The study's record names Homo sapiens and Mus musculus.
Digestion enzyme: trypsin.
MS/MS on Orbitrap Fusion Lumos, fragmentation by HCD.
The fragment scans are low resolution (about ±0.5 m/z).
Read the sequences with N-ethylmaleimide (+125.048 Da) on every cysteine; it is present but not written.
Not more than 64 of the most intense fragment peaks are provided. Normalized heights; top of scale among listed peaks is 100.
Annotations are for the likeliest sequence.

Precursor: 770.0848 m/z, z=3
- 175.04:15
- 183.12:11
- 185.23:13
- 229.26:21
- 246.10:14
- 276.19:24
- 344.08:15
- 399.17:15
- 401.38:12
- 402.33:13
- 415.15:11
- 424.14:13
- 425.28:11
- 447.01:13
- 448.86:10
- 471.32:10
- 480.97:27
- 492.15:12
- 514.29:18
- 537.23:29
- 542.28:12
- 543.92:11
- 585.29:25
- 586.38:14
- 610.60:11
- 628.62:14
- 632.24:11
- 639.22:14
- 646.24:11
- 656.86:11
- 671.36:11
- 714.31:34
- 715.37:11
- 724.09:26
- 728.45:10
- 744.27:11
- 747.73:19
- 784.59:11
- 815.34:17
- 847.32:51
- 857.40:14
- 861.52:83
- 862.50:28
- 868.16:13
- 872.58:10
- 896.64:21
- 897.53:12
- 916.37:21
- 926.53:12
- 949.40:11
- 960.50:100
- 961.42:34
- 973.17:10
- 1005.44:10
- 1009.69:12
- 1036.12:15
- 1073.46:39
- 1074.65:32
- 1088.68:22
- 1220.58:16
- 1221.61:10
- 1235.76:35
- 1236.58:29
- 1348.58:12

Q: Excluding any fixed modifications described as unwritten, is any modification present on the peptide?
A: Yes. The peptide carries the following: oxidation on M7.

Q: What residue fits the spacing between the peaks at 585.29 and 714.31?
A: Subtraction gives 129.02, which matches the residue mass of glutamate (E) (129.04).

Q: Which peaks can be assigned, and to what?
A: 175.04 -> y1; 401.38 -> y3; 514.29 -> y4; 585.29 -> y5; 714.31 -> y6; 861.52 -> y7; 960.50 -> y8; 1088.68 -> y9; 1235.76 -> y10; 847.32 -> b7; 424.14 -> b7++; 1073.46 -> b9; 537.23 -> b9++; 1220.58 -> b10; 610.60 -> b10++; 1348.58 -> b11; 480.97 -> y8++ or b8++; 715.37 -> y6 iso1; 961.42 -> y8 iso1; 1074.65 -> b9 iso1; 1221.61 -> b10 iso1; 1236.58 -> y10 iso1

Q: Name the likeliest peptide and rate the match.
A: RPESETM(ox)LIFQVFEAILLR, 99%